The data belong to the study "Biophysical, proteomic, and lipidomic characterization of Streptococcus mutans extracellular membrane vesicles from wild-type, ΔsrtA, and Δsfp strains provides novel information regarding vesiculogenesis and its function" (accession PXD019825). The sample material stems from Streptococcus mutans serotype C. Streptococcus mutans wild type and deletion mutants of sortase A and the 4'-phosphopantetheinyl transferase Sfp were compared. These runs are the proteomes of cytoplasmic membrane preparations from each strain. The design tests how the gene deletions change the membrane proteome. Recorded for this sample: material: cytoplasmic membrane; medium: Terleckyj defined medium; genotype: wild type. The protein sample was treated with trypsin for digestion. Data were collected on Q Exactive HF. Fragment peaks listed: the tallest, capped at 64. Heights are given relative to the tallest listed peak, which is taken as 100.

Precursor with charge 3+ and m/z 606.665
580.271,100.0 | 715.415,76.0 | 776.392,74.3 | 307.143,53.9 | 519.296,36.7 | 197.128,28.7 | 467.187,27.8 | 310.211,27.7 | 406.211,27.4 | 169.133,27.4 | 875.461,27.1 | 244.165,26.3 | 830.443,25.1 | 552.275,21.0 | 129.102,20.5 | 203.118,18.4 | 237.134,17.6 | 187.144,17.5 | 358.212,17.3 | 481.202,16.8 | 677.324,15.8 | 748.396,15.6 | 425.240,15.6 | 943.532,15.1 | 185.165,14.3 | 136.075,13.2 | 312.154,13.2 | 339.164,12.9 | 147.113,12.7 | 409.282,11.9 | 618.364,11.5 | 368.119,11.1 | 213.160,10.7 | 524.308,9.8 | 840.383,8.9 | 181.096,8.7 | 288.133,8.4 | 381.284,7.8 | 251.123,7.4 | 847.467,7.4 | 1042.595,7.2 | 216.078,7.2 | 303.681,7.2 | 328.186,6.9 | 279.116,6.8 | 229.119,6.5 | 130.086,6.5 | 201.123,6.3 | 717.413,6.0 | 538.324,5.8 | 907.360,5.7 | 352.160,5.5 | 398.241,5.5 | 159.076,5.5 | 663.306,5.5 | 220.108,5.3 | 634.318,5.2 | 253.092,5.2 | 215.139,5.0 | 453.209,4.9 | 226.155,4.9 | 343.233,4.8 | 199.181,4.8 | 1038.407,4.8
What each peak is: 147.113 y1 +K; 307.143 y2 +C[Carbamidomethyl]; 406.211 y3 +V; 519.296 y4 +L; 618.364 y5 +V; 715.415 y6 +P; 358.212 y6²⁺; 830.443 y7 +D; 943.532 y8 +L; 1042.595 y9 +V; 237.134 b2 +VH; 352.160 b3 +D; 467.187 b4 +D; 580.271 b5 +L; 677.324 b6 +P; 339.164 b6²⁺; 776.392 b7 +V; 875.461 b8 +V; 129.102 y1-H2O; 130.086 y1-NH3; 552.275 a5; 748.396 a7; 847.467 a8; 169.133 int. PV-CO; 185.165 int. VL-CO; 197.128 int. PV; 201.123 int. DL-CO; 213.160 int. VL; 229.119 int. DL; 253.092 int. HD; 310.211 int. LPV; 312.154 int. DPV; 328.186 int. VLD; 368.119 int. HDD; 409.282 int. LPVV; 425.240 int. DLPV; 481.202 int. HDDL; 524.308 int. PVVLD
Proposed sequence: VHDDLPVVLDPVLVC[Carbamidomethyl]K [99%]
PTMs: carbamidomethylation on C15
Explained intensity: 80%
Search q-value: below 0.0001
Observed mass: 1816.973 Da